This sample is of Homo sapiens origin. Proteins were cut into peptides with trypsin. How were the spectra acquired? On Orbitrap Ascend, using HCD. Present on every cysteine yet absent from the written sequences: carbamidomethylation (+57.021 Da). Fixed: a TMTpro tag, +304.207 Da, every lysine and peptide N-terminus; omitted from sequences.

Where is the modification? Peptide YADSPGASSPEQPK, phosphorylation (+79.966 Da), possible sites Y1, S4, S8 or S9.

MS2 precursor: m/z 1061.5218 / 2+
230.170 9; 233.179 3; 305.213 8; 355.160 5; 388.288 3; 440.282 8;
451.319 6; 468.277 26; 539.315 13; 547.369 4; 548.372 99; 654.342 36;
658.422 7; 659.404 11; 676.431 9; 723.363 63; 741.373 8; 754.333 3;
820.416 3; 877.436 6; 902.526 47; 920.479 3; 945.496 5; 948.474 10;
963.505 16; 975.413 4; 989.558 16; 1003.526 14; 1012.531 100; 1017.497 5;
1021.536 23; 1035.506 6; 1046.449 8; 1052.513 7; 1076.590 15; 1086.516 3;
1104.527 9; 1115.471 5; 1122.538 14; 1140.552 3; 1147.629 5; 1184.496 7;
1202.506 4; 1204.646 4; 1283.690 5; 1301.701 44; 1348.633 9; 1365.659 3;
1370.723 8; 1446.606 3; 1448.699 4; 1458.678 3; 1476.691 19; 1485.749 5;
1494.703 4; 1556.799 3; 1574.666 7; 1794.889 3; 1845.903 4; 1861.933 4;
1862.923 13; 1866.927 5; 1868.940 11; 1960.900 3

Position of the modification: S4. Written out: YADS(ph)PGASSPEQPK. On the basis of b1 at 468.277, b2 at 539.315 and b3 at 654.342, the site that fits is S4, not Y1. Fits S4, not S8: b7 at 1046.449, y7 at 1076.590 and y10 at 1301.701. When tested against y6 at 989.558, y7 at 1076.590 and y10 at 1301.701, the placement at S4 holds and the placement at S9 does not.

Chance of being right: 0.99
Fragment ions:
  305.213 intact tag
  355.160 int. PEQ
  440.282 a1
  451.319 y1
  468.277 b1
  539.315 b2
  548.372 y2
  654.342 b3
  658.422 y3-H2O
  659.404 y3-NH3
  676.431 y3
  723.363 b4-H3PO4
  820.416 b5-H3PO4
  877.436 b6-H3PO4
  902.526 y5
  948.474 b7-H3PO4
  975.413 b6
  989.558 y6
  1012.531 p-H3PO4 2+
  1035.506 b8-H3PO4
  1046.449 b7
  1052.513 p-H2O 2+
  1076.590 y7
  1115.471 b8-H2O
  1122.538 b9-H3PO4
  1147.629 y8
  1202.506 b9-H2O
  1204.646 y9
  1283.690 y10-H2O
  1301.701 y10
  1348.633 b11-H3PO4
  1370.723 y11-H3PO4
  1446.606 b11
  1476.691 b12-H3PO4
  1485.749 y12-H3PO4
  1556.799 y13-H3PO4
  1574.666 b12